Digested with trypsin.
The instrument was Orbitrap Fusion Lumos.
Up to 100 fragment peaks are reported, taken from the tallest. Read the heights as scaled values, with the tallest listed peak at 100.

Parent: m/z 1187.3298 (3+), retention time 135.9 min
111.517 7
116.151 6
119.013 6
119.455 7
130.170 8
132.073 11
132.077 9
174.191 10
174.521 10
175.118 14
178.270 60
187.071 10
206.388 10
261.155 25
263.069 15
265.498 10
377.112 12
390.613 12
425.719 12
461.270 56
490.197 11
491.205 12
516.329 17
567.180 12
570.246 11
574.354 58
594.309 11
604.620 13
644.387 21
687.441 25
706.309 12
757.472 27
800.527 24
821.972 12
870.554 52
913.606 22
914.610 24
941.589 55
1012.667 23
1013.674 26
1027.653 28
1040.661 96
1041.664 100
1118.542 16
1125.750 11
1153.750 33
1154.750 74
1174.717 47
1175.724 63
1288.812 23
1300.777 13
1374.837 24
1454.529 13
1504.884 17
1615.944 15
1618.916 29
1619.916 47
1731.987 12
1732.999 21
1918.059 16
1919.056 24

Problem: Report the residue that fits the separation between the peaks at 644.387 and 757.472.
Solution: Measured gap 113.085 versus residue mass 113.084: a match to leucine or isoleucine (L/I).

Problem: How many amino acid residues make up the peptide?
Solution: 31 residues.

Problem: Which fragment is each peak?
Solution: 261.155 y2 +NK, 461.270 y4 +SL, 574.354 y5 +L, 687.441 y6 +I, 800.527 y7 +L, 913.606 y8 +L, 1027.653 y9 +N, 1174.717 y10 +F, 1374.837 y12 +SL, 1618.916 y14 +DE, 1731.987 y15 +I, 1918.059 y17 +GE, 516.329 b4, 644.387 b5 +Q, 757.472 b6 +L, 870.554 b7 +L, 941.589 b8 +A, 1040.661 b9 +V, 1153.750 b10 +I, 1300.777 b11 +M[Oxidation], 821.972 b14++ +DNI, 1619.916 y29-H2O++, 1012.667 a9, 1125.750 a10, 187.071 int GE, 263.069 int M[Oxidation]D, 377.112 int M[Oxidation]DN, 490.197 int IM[Oxidation]DN, 914.610 y8 isotope, 1013.674 a9 isotope, 1041.664 b9 isotope, 1175.724 y10 isotope, 1732.999 y15 isotope, 1919.056 y17 isotope

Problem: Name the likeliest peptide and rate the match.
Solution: FRVLQLLAVIM[Oxidation]DNIGEIDESLFNLLILSLNK 0.99

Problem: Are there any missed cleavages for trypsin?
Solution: The number of missed sites is 1: after R2.

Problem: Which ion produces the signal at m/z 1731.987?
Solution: m/z 1731.987 is labelled y15, which refers to the last 15 residues (IDESLFNLLILSLNK), charge 1+.

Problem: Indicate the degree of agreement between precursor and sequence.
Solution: The expected m/z is 1187.3318, making the error -1.7 ppm.